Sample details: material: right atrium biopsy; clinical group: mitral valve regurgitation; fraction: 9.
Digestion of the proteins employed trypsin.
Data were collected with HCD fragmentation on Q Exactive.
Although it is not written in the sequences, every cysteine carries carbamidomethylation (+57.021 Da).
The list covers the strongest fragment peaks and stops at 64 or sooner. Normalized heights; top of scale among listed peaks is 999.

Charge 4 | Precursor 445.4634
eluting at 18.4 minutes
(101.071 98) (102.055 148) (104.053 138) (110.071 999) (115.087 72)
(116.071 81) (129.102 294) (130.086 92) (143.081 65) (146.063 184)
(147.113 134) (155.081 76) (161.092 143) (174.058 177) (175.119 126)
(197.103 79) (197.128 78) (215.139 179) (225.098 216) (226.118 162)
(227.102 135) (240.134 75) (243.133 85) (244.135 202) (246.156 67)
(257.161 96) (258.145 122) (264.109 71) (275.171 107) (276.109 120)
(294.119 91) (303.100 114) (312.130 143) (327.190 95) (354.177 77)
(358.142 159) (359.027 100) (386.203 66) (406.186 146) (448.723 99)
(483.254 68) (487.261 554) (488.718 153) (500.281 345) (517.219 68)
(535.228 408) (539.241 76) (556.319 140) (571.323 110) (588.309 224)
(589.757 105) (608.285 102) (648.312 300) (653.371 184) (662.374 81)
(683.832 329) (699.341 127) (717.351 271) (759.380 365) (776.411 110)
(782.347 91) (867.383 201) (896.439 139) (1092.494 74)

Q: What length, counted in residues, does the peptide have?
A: The peptide has 16 residues.

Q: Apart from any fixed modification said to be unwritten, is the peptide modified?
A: No, none to report.

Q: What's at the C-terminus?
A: It is lysine (K).

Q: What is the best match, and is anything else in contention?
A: TSSHPEMLHGMAPQQK
Reliability: 0.99
Lower-ranked matches: -

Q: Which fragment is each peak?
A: 101.071 imm Q, 102.055 imm E, 104.053 imm M, 110.071 imm H, 129.102 y1-18, 130.086 y1-17, 147.113 y1, 161.092 a2, 257.161 y2-18, 258.145 y2-17, 275.171 y2, 294.119 internal SSH-18, 312.130 internal SSH, 354.177 internal PQQ, 358.142 internal PEM, 386.203 y3-17, 448.723 y8(2+), 483.254 y4-17, 500.281 y4, 539.241 b10(2+), 571.323 y5, 608.285 internal PEMLH, 683.832 y12(2+), 759.380 y7, 896.439 y8

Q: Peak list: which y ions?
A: y1, y2, y4, y5, y7, y8 and y12.

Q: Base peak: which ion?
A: The signal at m/z 110.071 corresponds to imm H, namely the immonium ion of histidine.

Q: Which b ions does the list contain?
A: b10.

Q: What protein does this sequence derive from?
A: Muscular LMNA-interacting protein (MLIP, Q5VWP3), residues 197 to 212.